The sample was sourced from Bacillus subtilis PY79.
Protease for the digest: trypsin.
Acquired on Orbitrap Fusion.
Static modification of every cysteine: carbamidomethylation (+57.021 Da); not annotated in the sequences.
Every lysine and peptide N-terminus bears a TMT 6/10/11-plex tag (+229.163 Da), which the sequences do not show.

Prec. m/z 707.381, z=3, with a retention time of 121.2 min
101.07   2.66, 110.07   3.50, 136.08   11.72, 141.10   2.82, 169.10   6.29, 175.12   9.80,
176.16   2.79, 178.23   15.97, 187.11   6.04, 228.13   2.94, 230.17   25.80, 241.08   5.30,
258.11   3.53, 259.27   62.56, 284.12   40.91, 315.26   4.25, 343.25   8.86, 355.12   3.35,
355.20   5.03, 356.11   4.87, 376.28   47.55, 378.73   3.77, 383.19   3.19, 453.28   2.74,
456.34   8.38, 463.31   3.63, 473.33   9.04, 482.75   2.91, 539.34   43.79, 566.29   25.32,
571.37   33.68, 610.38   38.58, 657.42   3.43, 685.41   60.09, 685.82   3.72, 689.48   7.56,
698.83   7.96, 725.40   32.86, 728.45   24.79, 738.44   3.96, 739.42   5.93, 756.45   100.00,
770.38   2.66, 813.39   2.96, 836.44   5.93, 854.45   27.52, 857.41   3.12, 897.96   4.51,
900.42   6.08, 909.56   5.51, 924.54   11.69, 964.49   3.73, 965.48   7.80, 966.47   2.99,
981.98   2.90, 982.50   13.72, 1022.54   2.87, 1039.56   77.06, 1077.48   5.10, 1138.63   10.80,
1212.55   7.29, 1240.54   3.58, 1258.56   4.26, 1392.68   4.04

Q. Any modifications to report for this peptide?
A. The answer is no.

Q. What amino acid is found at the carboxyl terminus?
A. The residue is lysine (K).

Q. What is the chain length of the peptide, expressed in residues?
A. Length: 15 residues.

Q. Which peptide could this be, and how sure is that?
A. LLDNAPADVQEDAYK - 99%

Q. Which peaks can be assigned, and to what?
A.
immonium Q 101.07
immonium Y 136.08
internal AP-CO 141.10
internal AP 169.10
internal VQ 228.13
intact tag 230.17
internal QE 258.11
internal PAD 284.12
a(1) 315.26
b(1) 343.25
y(1) 376.28
internal PADV 383.19
b(2) 456.34
y(6)-H2O^2+ 482.75
y(2) 539.34
b(3) 571.37
y(3) 610.38
a(4) 657.42
b(4) 685.41
y(4) 725.40
a(5) 728.45
b(5)-H2O 738.44
b(5)-NH3 739.42
b(5) 756.45
y(5)-H2O 836.44
y(5) 854.45
b(7) 924.54
y(6)-H2O 964.49
y(6)-NH3 965.48
y(6) 982.50
b(8)-NH3 1022.54
b(8) 1039.56
b(9) 1138.63